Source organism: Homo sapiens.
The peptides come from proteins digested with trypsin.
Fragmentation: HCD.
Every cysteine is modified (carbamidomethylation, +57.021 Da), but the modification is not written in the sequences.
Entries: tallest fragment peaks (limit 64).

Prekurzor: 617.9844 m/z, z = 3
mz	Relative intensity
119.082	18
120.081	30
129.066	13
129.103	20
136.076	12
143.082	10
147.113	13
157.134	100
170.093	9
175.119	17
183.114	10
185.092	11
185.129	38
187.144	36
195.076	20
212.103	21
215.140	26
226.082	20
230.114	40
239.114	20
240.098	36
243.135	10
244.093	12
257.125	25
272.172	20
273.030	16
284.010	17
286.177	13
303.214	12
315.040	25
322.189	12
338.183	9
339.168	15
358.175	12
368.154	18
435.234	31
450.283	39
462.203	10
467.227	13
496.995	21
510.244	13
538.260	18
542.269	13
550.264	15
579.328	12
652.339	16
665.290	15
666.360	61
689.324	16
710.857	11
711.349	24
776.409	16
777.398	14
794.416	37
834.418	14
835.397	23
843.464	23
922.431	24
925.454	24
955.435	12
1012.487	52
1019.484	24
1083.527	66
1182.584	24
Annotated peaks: 120.081 -> immonium F, 129.103 -> y1-H2O, 147.113 -> y1, 157.134 -> a2, 185.129 -> b2, 187.144 -> int LT-CO, 212.103 -> int TQ-H2O, 215.140 -> int LT, 230.114 -> int TQ, 257.125 -> int QQ, 286.177 -> b3, 303.214 -> y2, 358.175 -> int TQQ, 450.283 -> y3, 542.269 -> y9++, 579.328 -> y4, 652.339 -> b6-H2O, 666.360 -> y5, 710.857 -> y12-H2O++, 711.349 -> y12-NH3++, 776.409 -> y6-H2O, 777.398 -> y6-NH3, 794.416 -> y6, 834.418 -> y14++, 925.454 -> y7, 1012.487 -> y8, 1083.527 -> y9, 1182.584 -> y10
Interpretation: ALTQQQVASMQSQ(deam)FRK [99%]
Modifications: deamidation on Q13 | Calculated mass: 1850.9309 Da | Precursor error: +0.3 ppm | Intensity explained: 57% | Protein match: Ferredoxin-fold anticodon-binding domain-containing protein 1 (FDXACB1, Q9BRP7) | Residues: 598-613 | Measured neutral mass: 1850.931 Da